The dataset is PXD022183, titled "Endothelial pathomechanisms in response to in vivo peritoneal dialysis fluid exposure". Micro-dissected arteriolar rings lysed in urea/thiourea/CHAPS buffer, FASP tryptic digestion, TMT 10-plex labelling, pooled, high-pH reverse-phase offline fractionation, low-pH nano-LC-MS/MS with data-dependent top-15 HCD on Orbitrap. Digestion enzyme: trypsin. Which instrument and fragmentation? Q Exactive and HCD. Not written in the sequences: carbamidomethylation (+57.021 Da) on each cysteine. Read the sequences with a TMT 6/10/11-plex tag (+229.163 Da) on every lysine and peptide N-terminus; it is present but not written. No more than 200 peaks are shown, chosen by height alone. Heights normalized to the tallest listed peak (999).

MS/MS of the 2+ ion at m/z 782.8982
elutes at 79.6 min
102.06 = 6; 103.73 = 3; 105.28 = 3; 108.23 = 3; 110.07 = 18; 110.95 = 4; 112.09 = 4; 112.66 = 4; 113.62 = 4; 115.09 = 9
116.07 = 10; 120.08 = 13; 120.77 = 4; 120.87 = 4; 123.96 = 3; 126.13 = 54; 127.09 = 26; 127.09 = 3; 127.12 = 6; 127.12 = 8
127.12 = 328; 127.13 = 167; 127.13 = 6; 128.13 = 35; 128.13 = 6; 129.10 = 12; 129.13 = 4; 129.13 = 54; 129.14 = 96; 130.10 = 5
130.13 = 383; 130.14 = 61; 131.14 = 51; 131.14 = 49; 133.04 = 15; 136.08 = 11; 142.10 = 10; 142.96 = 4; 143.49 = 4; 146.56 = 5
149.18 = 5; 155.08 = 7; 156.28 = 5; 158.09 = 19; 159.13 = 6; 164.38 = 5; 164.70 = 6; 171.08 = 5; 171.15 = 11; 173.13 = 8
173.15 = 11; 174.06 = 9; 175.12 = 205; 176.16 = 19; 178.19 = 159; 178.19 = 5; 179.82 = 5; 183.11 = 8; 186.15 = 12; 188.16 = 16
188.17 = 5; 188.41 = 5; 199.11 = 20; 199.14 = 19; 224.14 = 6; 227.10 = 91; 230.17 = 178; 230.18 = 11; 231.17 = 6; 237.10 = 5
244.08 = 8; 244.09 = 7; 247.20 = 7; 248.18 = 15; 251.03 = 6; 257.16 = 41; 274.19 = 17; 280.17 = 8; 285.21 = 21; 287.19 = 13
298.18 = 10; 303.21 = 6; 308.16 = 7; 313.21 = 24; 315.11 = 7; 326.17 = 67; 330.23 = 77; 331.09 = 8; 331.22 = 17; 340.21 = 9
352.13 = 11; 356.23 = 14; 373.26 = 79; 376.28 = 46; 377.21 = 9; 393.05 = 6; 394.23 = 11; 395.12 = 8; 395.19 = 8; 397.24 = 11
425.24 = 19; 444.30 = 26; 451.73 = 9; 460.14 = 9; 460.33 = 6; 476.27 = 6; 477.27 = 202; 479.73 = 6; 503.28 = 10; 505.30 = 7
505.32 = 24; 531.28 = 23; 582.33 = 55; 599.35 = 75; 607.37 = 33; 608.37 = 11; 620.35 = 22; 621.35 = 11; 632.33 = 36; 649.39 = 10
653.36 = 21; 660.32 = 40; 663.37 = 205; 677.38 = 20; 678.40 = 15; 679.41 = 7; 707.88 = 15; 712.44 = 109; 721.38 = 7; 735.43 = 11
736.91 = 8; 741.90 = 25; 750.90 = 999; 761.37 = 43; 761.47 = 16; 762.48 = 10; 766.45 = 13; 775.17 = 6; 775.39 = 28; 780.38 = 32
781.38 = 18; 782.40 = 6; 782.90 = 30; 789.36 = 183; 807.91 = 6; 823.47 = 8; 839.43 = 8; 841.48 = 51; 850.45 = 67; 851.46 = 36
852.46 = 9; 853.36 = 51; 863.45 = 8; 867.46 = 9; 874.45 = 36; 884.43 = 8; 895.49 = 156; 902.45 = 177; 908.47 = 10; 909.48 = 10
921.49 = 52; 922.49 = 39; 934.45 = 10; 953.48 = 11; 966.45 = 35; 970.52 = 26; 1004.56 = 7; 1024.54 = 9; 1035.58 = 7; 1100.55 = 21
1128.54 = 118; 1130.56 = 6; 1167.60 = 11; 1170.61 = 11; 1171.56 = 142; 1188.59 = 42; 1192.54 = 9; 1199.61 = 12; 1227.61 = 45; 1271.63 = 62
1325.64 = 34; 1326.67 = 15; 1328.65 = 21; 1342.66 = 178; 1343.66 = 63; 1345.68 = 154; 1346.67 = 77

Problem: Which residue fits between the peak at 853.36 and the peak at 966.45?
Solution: The difference is 113.09, which corresponds to leucine or isoleucine (L/I), residue mass 113.08.

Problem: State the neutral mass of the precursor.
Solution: In daltons, 1563.782, from (m/z − 1.00728) × 2.

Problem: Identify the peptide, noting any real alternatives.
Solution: {"M(ox)W(diox)EELPEVVR": "fairly confident"}

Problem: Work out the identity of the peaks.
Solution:
750.90  parent-64^2
130.13  reporter
127.12  reporter
175.12  y1
789.36  b4-64
230.17  tag ion
902.45  b5-64
127.13  reporter
1171.56  y9-17
1128.54  b7-64
712.44  y6
129.14  reporter
373.26  y3
599.35  y5
130.14  reporter
582.33  y5-17
129.13  reporter
126.13  reporter
131.14  reporter
853.36  b4
841.48  y7
131.14  reporter
1227.61  b8-64
1188.59  y9
257.16  y2-17
660.32  b3-64
966.45  b5
128.13  reporter
782.90  parent^2
970.52  y8
531.28  b2-64
158.09  y1-17
274.19  y2
1326.67  b9-64
356.23  y3-17
377.21  b1
1192.54  b7
127.12  reporter
823.47  y7-18
231.17  tag ion 13C
127.12  reporter
102.06  imm. E
128.13  reporter
127.13  reporter
112.09  imm. R-17
129.13  reporter

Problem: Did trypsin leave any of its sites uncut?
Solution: None were missed.